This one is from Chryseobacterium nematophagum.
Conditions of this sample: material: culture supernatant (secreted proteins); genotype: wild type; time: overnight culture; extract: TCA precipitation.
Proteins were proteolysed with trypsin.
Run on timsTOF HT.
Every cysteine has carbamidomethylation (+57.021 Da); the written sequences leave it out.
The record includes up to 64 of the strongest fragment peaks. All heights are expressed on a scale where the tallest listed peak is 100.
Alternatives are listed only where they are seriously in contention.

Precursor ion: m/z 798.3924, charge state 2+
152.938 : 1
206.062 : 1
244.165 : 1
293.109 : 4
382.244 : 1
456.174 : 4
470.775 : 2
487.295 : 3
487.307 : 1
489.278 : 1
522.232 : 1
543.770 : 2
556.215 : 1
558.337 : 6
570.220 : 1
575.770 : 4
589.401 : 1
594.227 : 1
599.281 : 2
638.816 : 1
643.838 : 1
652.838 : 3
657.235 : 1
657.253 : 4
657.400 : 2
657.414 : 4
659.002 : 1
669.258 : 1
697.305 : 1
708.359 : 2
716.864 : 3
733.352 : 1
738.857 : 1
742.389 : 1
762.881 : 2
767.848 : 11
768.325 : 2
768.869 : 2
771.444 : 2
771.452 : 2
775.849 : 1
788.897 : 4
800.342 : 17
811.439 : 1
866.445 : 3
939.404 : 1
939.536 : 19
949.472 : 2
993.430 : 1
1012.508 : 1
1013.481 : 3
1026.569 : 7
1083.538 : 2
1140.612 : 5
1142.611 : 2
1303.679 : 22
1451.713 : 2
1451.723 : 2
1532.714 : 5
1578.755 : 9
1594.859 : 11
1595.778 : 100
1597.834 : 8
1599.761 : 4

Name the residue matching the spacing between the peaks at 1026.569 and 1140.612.
With a residue mass of 114.043, asparagine (N) matches the gap of 114.043.

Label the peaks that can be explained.
244.165: y2; 487.295: y4; 558.337: y5; 657.400: y6; 771.444: y7; 939.536: y9; 1026.569: y10; 1140.612: y11; 1303.679: y12; 716.864: y13^2; 293.109: b2; 456.174: b3; 570.220: b4; 657.253: b5; 643.838: y12-NH3^2; 708.359: y13-NH3^2; 1595.778: p

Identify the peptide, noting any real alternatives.
YQ(deam)YNSPANVASRPK (firm)

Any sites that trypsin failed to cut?
There are none.